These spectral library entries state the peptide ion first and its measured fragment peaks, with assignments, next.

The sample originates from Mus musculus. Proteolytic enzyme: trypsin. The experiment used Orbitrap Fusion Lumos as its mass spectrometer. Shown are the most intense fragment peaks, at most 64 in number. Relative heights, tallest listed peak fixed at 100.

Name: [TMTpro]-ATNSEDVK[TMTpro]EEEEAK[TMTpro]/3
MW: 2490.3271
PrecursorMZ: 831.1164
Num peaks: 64
110.071 7
138.984 6
145.760 6
159.520 6
165.901 7
173.149 8
175.118 24
175.155 8
181.587 14
213.087 7
222.156 7
230.113 38
230.170 98
232.176 19
248.193 12
304.230 14
305.214 100 intact tag
313.908 6
348.256 28 a1
371.645 7
376.129 6
376.251 47 b1
376.287 37
387.270 12
388.287 20
404.282 78
449.305 7 a2
451.319 85 y1
454.059 7
461.304 10
477.298 18 b2
494.326 8
509.440 7
517.981 8
522.356 40 y2
564.327 8
591.340 27 b3
601.384 8
602.384 10
651.398 23 y3
780.439 14 y4
807.415 10 b5
813.429 12
825.698 7
909.482 15 y5
922.442 89 b6
934.650 10
971.490 10
985.494 11 b12++
993.518 8 a7
1021.513 37 b7
1038.528 51 y6
1094.565 9
1158.100 19
1160.095 15
1168.107 72
1296.691 10
1298.691 15
1313.704 11
1316.709 15
1414.776 16
1425.730 9
1669.812 9
2491.319 71 prec
Est. probability: 0.99

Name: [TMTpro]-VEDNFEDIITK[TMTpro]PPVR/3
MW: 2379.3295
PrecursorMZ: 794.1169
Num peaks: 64
110.071 24
120.080 49 F immonium
136.075 20
159.091 11
169.133 9
173.149 9
175.118 49 y1
197.128 7
199.107 7
212.102 8
230.170 65
232.176 18
305.214 100 intact tag
311.207 8
323.224 40
376.251 9
376.288 22 a1
388.287 33
390.303 30
404.282 53 b1
408.260 18
418.298 71
451.265 30 y4-NH3
451.319 72
452.283 9
461.303 8
468.292 96 y4
517.366 9
532.341 9
534.357 11
548.372 29
565.365 28
567.291 11
614.909 10
646.409 14
648.351 28 b3
664.435 9
695.404 9
762.394 59 b4
778.478 24
889.529 7
900.593 12 y5
1001.641 53 y6
1005.599 13
1065.641 20
1071.687 50
1111.616 7
1114.725 43 y7
1150.673 13
1153.531 45 b7
1227.810 31 y8
1267.614 8
1342.838 27 y9
1359.746 9
1376.767 45
1379.700 9 b9
1431.719 8
1433.715 8
1471.878 15 y10
1717.933 17
1822.936 9
2207.190 12
2225.217 75
2380.340 41 prec
Est. probability: 0.99

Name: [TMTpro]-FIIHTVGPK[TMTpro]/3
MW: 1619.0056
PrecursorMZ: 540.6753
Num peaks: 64
110.071 100 H immonium
120.081 46 F immonium
136.075 17
159.091 12
175.119 20
221.103 7 int(HT-H2O)
221.128 8
230.170 29
239.113 7 int(HT)
253.093 11
284.124 10
288.203 16
305.214 42 intact tag
323.225 26
368.120 7
376.251 15
388.287 15
390.303 15
404.240 16
406.262 9
418.298 47
424.288 10 a1
432.235 32
442.273 11
451.319 89 y1
452.282 51 b1
475.319 19
517.366 9
537.372 7 a2
548.372 38 y2
551.308 49
551.350 7
564.404 12
565.366 69 b2
566.346 18
579.303 47
588.403 9
605.393 41 y3
630.450 7
650.377 18
657.424 10
663.472 8
675.436 10
678.372 7
678.450 86 b3
704.461 15 y4
714.445 7
752.446 9
805.509 8 y5
815.509 15 b4
867.473 10
898.546 20 b5-H2O
916.557 12 b5
920.626 8
923.526 30
923.635 11
924.638 11
925.641 23
969.619 11
1079.647 15
1080.762 32
1201.573 13
1356.693 12
1462.809 11
Est. probability: 0.99

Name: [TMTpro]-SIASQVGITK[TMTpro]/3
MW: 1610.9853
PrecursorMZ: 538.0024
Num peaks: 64
110.071 10
120.080 7
136.075 11
143.118 6
173.071 4
175.119 9
199.107 12
216.098 6 int(SQ)
227.102 6
230.170 21
232.176 5
299.061 5
305.214 23 intact tag
323.198 11
323.225 11
331.711 5
332.204 4
342.129 6
387.227 4
388.287 13
392.246 14 b1
405.286 4
418.298 9
451.319 91 y1
475.319 5
477.335 4 a2
489.333 4
493.293 4
503.349 5
505.330 40 b2
548.372 15 a3
552.367 65 y2
562.351 5
564.403 14
566.346 12
576.367 59 b3
580.362 7
588.403 4
592.362 4
629.393 4
645.388 16 b4-H2O
647.405 11
663.399 27 b4
665.450 8 y3
680.426 7
693.391 5
704.460 5 y4-H2O
718.440 8
722.472 31 y4
763.462 8 a5
773.446 10 b5-H2O
791.457 43 b5
807.557 16
821.540 6 y5
847.482 6
883.622 4
890.523 4 b6
914.559 7
917.568 5
918.573 5
919.574 11
947.547 17 b7
1011.659 6
1074.693 100
Est. probability: 0.99

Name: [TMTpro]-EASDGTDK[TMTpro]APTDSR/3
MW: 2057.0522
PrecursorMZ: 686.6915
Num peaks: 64
136.062 12
158.092 5 y1-NH3
173.149 3
175.119 13 y1
230.170 28
232.176 5
245.124 6 y2-NH3
262.151 96 y2
272.171 8
305.214 18 intact tag
388.287 13
406.261 4 a1
419.257 7
434.256 14 b1
451.319 14
504.346 3
505.294 5 b2
508.341 11
548.299 5
558.251 4 y5-NH3
575.277 13 y5
579.377 17
592.326 5 b3
646.314 9 y6
678.345 5
695.407 4
707.351 14 b4
792.367 6
793.371 9
794.373 11
864.408 3
865.414 5 b6
919.483 4
921.490 4
922.493 6
923.496 13
939.442 5
954.495 3
980.445 10 b7
1067.534 4
1078.616 10 y7
1142.577 8
1178.571 7
1191.574 4
1195.588 45
1216.620 100
1255.623 4
1327.661 3
1351.711 12 y10
1372.744 42
1483.786 3 b9
1485.670 4
1640.786 6
1672.770 3
1729.788 15
1737.783 9
1743.797 11
1746.808 24
1750.982 3
1796.910 5 b12
1884.915 9
1901.933 34
1904.104 4
2058.054 7 prec
Est. probability: 0.99